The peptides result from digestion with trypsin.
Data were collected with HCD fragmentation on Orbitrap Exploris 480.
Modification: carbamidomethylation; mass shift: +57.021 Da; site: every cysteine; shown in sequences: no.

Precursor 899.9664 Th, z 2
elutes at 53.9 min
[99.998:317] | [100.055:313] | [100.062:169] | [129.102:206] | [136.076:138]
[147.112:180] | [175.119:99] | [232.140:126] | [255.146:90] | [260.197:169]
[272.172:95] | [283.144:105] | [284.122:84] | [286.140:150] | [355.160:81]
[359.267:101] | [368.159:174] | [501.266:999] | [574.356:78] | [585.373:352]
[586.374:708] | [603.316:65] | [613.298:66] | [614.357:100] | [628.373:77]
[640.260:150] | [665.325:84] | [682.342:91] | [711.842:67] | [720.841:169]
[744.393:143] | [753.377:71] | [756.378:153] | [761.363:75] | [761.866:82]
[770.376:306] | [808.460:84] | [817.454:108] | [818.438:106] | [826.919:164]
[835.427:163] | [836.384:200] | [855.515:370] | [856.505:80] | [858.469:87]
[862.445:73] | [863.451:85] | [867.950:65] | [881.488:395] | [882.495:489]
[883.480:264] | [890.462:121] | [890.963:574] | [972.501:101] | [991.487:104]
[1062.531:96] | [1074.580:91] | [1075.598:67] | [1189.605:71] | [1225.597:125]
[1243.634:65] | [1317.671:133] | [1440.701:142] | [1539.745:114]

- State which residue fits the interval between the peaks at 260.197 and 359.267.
  Gap 99.070: valine (V), residue mass 99.068.

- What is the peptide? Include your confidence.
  {"EAYRDKVEAYSQVLK": "near certain"}

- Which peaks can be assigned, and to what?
  y_1-H2O	129.102
immonium Y	136.076
y_1	147.112
y_2	260.197
y_3	359.267
y_5	574.356
b_10^2	613.298
b_12-H2O^2	711.842
b_12^2	720.841
b_13-H2O^2	761.363
b_13-NH3^2	761.866
b_13^2	770.376
y_7	808.460
b_14^2	826.919
b_7	862.445
precursor-H2O^2	890.963
b_8	991.487
b_9	1062.531
b_10	1225.597
b_13	1539.745

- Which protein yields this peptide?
  Outer membrane efflux protein (HMPREF2531_00479, A0A139LTU7, Bacteroides intestinalis), residues 27 to 41; the same sequence is also encoded elsewhere (other genes: 6).

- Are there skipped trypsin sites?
  Yes, 2; the enzyme did not cut after R4 and K6.

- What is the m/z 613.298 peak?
  The ion b_10^2 gives the peak at m/z 613.298; it corresponds to the first 10 residues (EAYRDKVEAY), charge 2+.